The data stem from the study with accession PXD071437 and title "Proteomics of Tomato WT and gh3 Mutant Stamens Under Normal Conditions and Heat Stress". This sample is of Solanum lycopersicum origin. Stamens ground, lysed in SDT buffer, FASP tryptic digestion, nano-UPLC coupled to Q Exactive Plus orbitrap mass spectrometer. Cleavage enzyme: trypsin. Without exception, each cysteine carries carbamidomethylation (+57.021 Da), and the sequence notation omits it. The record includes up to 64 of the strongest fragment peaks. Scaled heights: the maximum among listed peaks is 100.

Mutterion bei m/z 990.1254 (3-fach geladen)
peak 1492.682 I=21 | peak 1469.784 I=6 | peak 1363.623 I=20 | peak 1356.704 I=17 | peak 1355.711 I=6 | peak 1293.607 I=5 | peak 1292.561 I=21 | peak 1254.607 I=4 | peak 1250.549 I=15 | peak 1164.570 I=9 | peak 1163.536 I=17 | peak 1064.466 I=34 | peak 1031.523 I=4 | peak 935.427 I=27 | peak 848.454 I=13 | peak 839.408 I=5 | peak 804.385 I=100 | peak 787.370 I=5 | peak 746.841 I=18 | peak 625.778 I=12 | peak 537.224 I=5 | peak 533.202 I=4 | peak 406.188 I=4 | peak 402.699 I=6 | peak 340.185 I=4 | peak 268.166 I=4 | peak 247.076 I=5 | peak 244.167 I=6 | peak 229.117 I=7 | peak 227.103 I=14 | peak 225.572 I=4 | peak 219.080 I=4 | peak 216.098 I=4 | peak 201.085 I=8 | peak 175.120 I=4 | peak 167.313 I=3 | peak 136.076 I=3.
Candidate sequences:
- DMSQADFGRLEIELAEVEMPGLMACR, 99%
Mods: only the fixed ones; Chemical formula: C124H202N34O42S4; Matched intensity: 72%; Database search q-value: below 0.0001; Organism: Solanum lycopersicum; Stretches of unproven order: D1-M2, S3-A5, D6-E11, L14-E16, P20-L22, A24-C25
Peak identities: y1 +R = 175.120, y3 +AC = 406.188, y4 +M = 537.224, y7 +PGL = 804.385, y7(2+) = 402.699, y8 +M = 935.427, y9 +E = 1064.466, y10 +V = 1163.536, b2 +DM = 247.076, b5 +SQA = 533.202, b11 = 1250.549, b11(2+) = 625.778, b12 +I = 1363.623, b13 +E = 1492.682, b13(2+) = 746.841, y7-NH3 = 787.370, a2 = 219.080, int(AE) = 201.085, int(SQ) = 216.098, int(EV) = 229.117, int(PGL) = 268.166